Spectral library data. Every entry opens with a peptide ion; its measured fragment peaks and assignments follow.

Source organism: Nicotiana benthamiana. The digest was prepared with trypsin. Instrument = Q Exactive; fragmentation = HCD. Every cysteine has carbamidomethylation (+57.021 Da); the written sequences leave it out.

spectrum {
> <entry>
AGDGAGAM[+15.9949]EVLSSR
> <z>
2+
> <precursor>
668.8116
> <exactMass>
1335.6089
# Product m/z	Height %	label
167.055	11
175.119	15	y(1)
230.077	9	GDG internal
232.110	13
239.094	8
244.092	17	b(3)
255.106	9
262.147	10	y(2)
283.102	11	b(4)-H2O
301.114	24	b(4)
326.145	16
327.127	13
344.155	17	a(5)
349.182	37	y(3)
354.140	10	b(5)-H2O
355.069	11
359.027	40
361.025	19
372.150	16	b(5)
419.209	8	y(7)++
429.243	8
462.265	41	y(4)
560.278	16
561.338	24	y(5)
659.350	8
659.803	12	parent-H2O++
676.342	14
690.376	34	y(6)
747.384	11
773.416	26	y(7)-CH4SO
837.411	42	y(7)
844.449	19	y(8)-CH4SO
901.471	70	y(9)-CH4SO
908.447	23	y(8)
965.469	100	y(9)
972.516	9
1029.529	8	y(11)-CH4SO
1036.503	15	y(10)
1077.488	11
1093.526	11	y(11)
}
How sure: very high

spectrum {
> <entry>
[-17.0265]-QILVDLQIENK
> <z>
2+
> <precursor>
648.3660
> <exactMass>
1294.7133
# Product m/z	Height %	label
157.133	18
159.091	20
173.128	11
175.118	30
185.164	31	LV-CO internal
197.128	13	a(2)
201.123	40	DL-CO internal
213.159	13	LV internal
223.107	12
229.118	22	DL internal
261.157	30	y(2)
277.119	13
287.098	37
304.160	12
328.186	17	LVD internal
338.207	48	b(3)
357.174	27	DLQ internal
372.186	15	y(3)-H2O
390.199	23	y(3)
409.281	13	a(4)
437.275	10	b(4)
450.163	16
503.286	36	y(4)
552.304	13	b(5)
590.324	40
614.320	14	y(5)-NH3
615.312	16
631.344	20	y(5)
679.307	16
735.386	12
744.421	30	y(6)
753.385	54
792.395	13
842.467	10
859.451	100	y(7)
909.484	11
921.438	18
958.521	34	y(8)
970.501	16
996.518	13
}
How sure: very high

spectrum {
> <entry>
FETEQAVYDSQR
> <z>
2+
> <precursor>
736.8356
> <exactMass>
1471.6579
# Product m/z	Height %	label
172.071	12
175.119	18	y(1)
185.165	69
204.134	14
213.160	28
244.164	11
249.123	22	a(2)
277.117	19	b(2)
304.161	13
314.134	27
355.127	10
390.207	12	y(3)
403.230	14
423.222	12
461.201	10
531.290	19
560.279	18
630.355	32
659.344	8
668.297	26	y(5)
729.419	9
767.367	21	y(6)
786.443	12
838.404	29	y(7)
843.468	46
861.367	9
862.366	10
958.495	41
959.495	45
966.461	14	y(8)
1087.538	15
1088.533	23
1095.495	11	y(9)
1172.580	10
1196.557	18	y(10)
1202.571	11
1241.578	13
1242.587	13
1258.600	60
1259.601	100
}
How sure: very high

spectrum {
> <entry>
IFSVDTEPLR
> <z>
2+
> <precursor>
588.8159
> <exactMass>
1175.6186
# Product m/z	Height %	label
159.113	8
173.128	67
175.119	14	y(1)
185.092	7
187.144	17
201.123	30
213.087	31
215.139	15
218.150	7
233.164	44	a(2)
242.150	7
261.159	19	b(2)
284.160	18
302.171	10
328.113	11
330.181	13	b(3)-H2O
342.130	17
352.185	7
353.188	13
371.202	8
385.254	15	y(3)
407.157	8
425.166	41
560.233	12
579.317	13
615.347	26	y(5)
626.363	11
680.363	9
690.358	22
697.398	19
730.370	36	y(6)
761.396	31
788.459	8
829.439	22	y(7)
874.480	10
911.531	13
916.472	100	y(8)
975.525	16
976.530	27
1063.540	21	y(9)
}
How sure: very high